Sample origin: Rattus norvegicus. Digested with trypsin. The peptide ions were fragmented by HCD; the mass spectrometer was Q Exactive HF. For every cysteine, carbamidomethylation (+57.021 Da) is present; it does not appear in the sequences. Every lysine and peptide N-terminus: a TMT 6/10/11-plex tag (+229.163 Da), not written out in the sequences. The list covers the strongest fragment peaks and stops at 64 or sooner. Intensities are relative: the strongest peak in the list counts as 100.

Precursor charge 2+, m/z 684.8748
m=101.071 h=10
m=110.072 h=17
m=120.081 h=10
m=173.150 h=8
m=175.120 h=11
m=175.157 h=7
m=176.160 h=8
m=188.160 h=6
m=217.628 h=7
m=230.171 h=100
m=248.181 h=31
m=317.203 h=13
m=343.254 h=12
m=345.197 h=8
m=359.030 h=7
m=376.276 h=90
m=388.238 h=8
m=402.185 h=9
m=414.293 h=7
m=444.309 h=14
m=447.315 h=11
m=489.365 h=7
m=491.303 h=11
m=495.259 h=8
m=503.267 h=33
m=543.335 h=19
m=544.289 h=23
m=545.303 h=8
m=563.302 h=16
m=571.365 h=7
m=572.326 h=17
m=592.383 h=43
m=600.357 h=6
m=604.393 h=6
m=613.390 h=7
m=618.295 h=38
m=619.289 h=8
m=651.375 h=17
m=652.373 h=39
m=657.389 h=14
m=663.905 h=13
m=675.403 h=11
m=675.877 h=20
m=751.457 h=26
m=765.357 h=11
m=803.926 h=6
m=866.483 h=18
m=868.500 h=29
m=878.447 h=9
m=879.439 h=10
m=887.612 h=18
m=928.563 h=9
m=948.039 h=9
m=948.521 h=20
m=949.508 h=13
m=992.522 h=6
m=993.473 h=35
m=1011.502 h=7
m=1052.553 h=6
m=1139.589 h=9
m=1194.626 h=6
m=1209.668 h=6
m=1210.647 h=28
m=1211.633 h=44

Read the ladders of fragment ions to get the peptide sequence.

The precursor at m/z 684.8748, charge 2+, has a neutral mass of 1367.735 Da.

y series, reading in from the C-terminus, initial value water plus a proton (19.018):
y1 376.276: +357.258 = K(+229.16)
y2 491.303: +115.027 = D
y3 604.393: +113.090 = L/I
y4 751.457: +147.064 = F
y5 866.483: +115.026 = D
y ion 1052.553: +186.070 = tentatively W, or A + D, or E + G, order unknown
From the final y ion to the full peptide (MH+): 316.19 = S with the terminal +229.16

b ions: N-terminus first, starting mass one proton (1.007):
b1 317.203: +316.196 = S with the terminal +229.16
b2 388.238: +71.035 = A
b3 503.267: +115.029 = D
b4 618.295: +115.028 = D
b5 765.357: +147.062 = F
b6 878.447: +113.090 = L/I
b7 993.473: +115.026 = D
The whole peptide (MH+ - H2O) lies 357.26 above the last b ion, matching K(+229.16)

The matched sequence, SADDFIDK, has a theoretical mass of 1367.734 Da. The steps do not tell L from I, so the letters chosen there are not shown by the ladders.

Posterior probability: 99%
Peak labels:
immonium F: 120.08
whole tag: 230.17
b(1): 317.20
y(1): 376.28
b(2): 388.24
y(2): 491.30
b(3): 503.27
y(3): 604.39
b(4): 618.30
precursor-H2O(2+): 675.88
y(4): 751.46
b(5): 765.36
y(5): 866.48
b(6): 878.45
b(7): 993.47
y(7): 1052.55